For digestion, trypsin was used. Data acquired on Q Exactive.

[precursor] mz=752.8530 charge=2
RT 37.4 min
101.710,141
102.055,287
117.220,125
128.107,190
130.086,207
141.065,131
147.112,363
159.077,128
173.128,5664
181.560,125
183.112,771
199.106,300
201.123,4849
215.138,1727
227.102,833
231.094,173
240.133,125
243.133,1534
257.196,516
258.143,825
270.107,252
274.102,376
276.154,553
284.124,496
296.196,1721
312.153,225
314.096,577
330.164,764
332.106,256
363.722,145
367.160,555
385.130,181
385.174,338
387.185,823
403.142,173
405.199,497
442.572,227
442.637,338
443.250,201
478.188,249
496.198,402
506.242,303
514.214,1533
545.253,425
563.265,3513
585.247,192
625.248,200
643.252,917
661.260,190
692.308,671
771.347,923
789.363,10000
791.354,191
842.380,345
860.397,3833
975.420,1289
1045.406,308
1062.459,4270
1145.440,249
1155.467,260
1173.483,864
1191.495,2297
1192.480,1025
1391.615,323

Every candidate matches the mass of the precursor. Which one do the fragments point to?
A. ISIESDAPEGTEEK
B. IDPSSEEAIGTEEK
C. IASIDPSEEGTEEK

A
Matched fragment ions of the b and y series: 14 for A, 6 for B and 7 for C.

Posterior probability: 0.99
Peak annotations:
y7 789.363
a2 173.128
b2 201.123
y10 1062.459
y8 860.397
y5 563.265
y11 1191.495
int(IE-CO) 215.138
b3-H2O 296.196
int(IE) 243.133
int(PEGTE) 514.214
y9 975.420
y7-H2O 771.347
int(PEGTEE) 643.252
y11-H2O 1173.483
int(PE) 227.102
y2-H2O 258.143
y3-H2O 387.185
b2-H2O 183.112
int(SIE) 330.164
y6 692.308
int(ESD-H2O) 314.096
y2 276.154
y3 405.199
int(DAP) 284.124
y5-H2O 545.253
int(SDA) 274.102
y1 147.112
y8-H2O 842.380
int(PEGT) 385.174
y13 1391.615
y4 506.242
int(PE-CO) 199.106
immonium E 102.055
int(ESD) 332.106
int(SIE-H2O) 312.153
y1-NH3 130.086
b4 443.250
int(ESDA) 403.142
int(GT-H2O) 141.065
int(GT) 159.077